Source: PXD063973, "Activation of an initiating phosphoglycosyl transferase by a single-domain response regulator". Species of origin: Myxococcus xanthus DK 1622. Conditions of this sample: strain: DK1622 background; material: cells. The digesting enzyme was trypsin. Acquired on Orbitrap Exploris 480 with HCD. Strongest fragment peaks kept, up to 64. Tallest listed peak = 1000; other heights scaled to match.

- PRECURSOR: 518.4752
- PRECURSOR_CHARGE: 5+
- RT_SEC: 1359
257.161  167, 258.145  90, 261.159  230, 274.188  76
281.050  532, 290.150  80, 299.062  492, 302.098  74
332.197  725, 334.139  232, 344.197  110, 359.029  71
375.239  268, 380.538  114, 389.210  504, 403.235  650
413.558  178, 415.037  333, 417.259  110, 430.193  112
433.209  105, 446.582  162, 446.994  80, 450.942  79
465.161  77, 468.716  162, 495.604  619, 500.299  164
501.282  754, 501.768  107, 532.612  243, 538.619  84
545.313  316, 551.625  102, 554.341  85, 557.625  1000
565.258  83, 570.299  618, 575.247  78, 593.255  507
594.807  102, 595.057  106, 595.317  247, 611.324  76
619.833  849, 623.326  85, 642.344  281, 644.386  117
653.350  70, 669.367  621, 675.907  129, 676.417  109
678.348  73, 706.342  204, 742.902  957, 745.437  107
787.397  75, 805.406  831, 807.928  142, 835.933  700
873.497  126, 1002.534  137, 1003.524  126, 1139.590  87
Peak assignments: 417.259 y3 | 545.313 y4 | 644.386 y5 | 745.437 y6 | 873.497 y7 | 1002.534 y8 | 501.768 y8 2+ | 1139.590 y9 | 570.299 y9 2+ | 380.538 y9 3+ | 619.833 y10 2+ | 413.558 y10 3+ | 669.367 y11 2+ | 446.582 y11 3+ | 742.902 y12 2+ | 495.604 y12 3+ | 538.619 y13 3+ | 835.933 y14 2+ | 557.625 y14 3+ | 595.317 y15 3+ | 642.344 b6 | 805.406 b7 | 611.324 y10-NH3 2+ | 787.397 b7-H2O | 302.098 internal DEG | 334.139 internal GEF | 430.193 internal KDEG | 433.209 internal GEFV | 465.161 internal DEGY
Call: VLKDEGYIGEFVVHEQTVQNKR, probability 0.99
PTMs: none; Chemical formula: C115H182N32O36; Bonds covered: 14 of 21; Protein's organism: Myxococcus xanthus; Observed mass: 2587.340 Da; Residues the ladder does not order: V1-G6, N20-R22